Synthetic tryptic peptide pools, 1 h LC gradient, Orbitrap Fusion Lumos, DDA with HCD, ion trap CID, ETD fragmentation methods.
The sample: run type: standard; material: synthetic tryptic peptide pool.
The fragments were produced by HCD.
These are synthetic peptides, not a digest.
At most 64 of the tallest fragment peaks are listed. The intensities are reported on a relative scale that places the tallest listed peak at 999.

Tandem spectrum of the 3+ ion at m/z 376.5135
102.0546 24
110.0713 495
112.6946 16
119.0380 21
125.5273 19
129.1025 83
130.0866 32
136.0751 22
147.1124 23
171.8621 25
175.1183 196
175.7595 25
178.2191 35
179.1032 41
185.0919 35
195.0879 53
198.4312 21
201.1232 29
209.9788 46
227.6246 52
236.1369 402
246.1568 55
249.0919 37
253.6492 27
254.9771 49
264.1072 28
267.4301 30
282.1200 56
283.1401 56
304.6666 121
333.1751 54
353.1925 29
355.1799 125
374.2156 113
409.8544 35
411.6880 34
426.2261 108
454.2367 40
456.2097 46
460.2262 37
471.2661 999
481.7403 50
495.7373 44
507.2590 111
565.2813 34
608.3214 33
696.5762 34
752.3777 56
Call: M(ox)EVSGHPQAR, confident
Modified residues: oxidation on M1 | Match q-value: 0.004 | Stretches of unproven order: M1-E2
Peaks accounted for:
  175.1183 y1
  246.1568 y2
  374.2156 y3
  471.2661 y4
  236.1369 y4^2+
  608.3214 y5
  304.6666 y5^2+
  333.1751 y6^2+
  752.3777 y7
  426.2261 y8^2+
  454.2367 y4-NH3
  227.6246 y4-NH3^2+
  481.7403 y9-H2O^2+
  456.2097 b5-CH4SO
  249.0919 a2
  355.1799 prec-CH4SO^3+
  195.0879 internal GH
  264.1072 internal SGH-H2O
  282.1200 internal SGH
  102.0546 immonium E
  110.0713 immonium H